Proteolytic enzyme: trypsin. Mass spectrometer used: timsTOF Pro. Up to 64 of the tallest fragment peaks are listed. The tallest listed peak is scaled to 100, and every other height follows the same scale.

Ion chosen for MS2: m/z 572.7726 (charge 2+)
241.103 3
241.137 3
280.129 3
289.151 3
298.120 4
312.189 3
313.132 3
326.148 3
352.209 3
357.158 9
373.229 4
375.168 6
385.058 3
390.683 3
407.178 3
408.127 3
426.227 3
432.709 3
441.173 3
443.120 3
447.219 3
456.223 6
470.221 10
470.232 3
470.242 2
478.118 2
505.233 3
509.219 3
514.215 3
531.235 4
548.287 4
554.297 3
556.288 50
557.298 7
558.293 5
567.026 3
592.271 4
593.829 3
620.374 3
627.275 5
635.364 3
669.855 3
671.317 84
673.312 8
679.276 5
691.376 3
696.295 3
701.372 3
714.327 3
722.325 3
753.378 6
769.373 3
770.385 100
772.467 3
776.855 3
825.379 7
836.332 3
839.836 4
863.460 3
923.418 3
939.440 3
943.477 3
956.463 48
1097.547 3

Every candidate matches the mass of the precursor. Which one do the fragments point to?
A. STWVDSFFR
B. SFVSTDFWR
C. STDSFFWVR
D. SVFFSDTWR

Which one? A, STWVDSFFR. b and y ions matched: 5 for A, 0 for B, 1 for C and 0 for D.

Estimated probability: 98%
What each peak is: y6 (770.385), y5 (671.317), y4 (556.288), y7 (956.463), y7-NH3²⁺ (470.221), b3-H2O (357.158), b4-H2O (456.223), b3 (375.168), y7-NH3 (939.440)